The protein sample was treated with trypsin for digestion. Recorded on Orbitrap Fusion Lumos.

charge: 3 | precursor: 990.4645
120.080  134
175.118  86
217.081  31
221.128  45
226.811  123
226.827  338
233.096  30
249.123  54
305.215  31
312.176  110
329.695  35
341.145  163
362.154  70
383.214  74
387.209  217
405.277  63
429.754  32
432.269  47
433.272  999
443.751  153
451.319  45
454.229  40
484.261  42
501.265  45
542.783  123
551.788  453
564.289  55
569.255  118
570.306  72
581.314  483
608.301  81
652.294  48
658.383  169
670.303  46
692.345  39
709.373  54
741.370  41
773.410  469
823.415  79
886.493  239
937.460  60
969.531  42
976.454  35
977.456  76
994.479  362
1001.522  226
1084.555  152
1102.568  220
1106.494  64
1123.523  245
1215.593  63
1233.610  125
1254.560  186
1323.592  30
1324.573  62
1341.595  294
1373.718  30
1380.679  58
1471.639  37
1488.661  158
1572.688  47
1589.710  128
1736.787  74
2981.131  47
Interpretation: (tmtpro)-QPQDIDTMFTFSMEGNNQPTAHR (firm, 99%)
Elemental formula: C120[13C]7H194N34[15N]2O42S2 | Mass error: -1.7 ppm | Measured neutral mass: 2968.372 Da | Order taken from the database: P2-Q3
Annotation:
120.080  134 <immonium F>
175.118  86 <y1>
217.081  31 <int. DT>
221.128  45 <int. FT-CO>
226.811  123 <?>
226.827  338 <?>
233.096  30 <int. TM>
249.123  54 <int. FT>
305.215  31 <whole tag>
312.176  110 <y2>
329.695  35 <?>
341.145  163 <int. PQD>
362.154  70 <?>
383.214  74 <y3>
387.209  217 <?>
405.277  63 <a1>
429.754  32 <?>
432.269  47 <?>
433.272  999 <b1>
443.751  153 <?>
451.319  45 <?>
454.229  40 <int. PQDI>
484.261  42 <y4>
501.265  45 <?>
542.783  123 <?>
551.788  453 <?>
564.289  55 <y5-NH3>
569.255  118 <int. PQDID>
570.306  72 <?>
581.314  483 <y5>
608.301  81 <?>
652.294  48 <?>
658.383  169 <b3>
670.303  46 <int. PQDIDT>
692.345  39 <y6-NH3>
709.373  54 <y6>
741.370  41 <?>
773.410  469 <b4>
823.415  79 <y7>
886.493  239 <b5>
937.460  60 <y8>
969.531  42 <?>
976.454  35 <?>
977.456  76 <y9-NH3>
994.479  362 <y9>
1001.522  226 <b6>
1084.555  152 <b7-H2O>
1102.568  220 <b7>
1106.494  64 <y10-NH3>
1123.523  245 <y10>
1215.593  63 <b8-H2O>
1233.610  125 <b8>
1254.560  186 <y11>
1323.592  30 <y12-H2O>
1324.573  62 <y12-NH3>
1341.595  294 <y12>
1373.718  30 <?>
1380.679  58 <b9>
1471.639  37 <y13-NH3>
1488.661  158 <y13>
1572.688  47 <y14-NH3>
1589.710  128 <y14>
1736.787  74 <y15>
2981.131  47 <?>